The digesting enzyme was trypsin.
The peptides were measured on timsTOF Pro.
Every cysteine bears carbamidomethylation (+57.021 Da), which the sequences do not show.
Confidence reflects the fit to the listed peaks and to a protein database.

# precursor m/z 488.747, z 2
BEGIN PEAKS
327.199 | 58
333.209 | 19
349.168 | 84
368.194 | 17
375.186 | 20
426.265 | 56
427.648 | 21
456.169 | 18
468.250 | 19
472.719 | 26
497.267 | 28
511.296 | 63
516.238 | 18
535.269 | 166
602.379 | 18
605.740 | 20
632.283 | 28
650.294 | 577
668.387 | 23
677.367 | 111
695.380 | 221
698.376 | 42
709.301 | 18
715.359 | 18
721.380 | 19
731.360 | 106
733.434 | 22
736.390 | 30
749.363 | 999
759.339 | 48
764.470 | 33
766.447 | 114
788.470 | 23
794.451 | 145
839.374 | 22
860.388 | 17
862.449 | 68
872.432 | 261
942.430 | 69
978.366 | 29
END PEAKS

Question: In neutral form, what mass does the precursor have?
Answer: 975.479 Da, obtained as 2 × (m/z − 1.00728).

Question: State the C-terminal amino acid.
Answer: K, lysine.

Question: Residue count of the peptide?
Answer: Residue count: 9.

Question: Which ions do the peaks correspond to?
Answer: y_3+ +DSK at 349.168, y_5+ +SV at 535.269, y_6+ +D at 650.294, y_7+ +V at 749.363, y_7++ at 375.186, y_8+ +L at 862.449, b_3+ +NLV at 327.199, y_6-H2O+ at 632.283, y_7-H2O+ at 731.360

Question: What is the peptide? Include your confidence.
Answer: NLVDSVDSK - 0.99

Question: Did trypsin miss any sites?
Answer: There are none.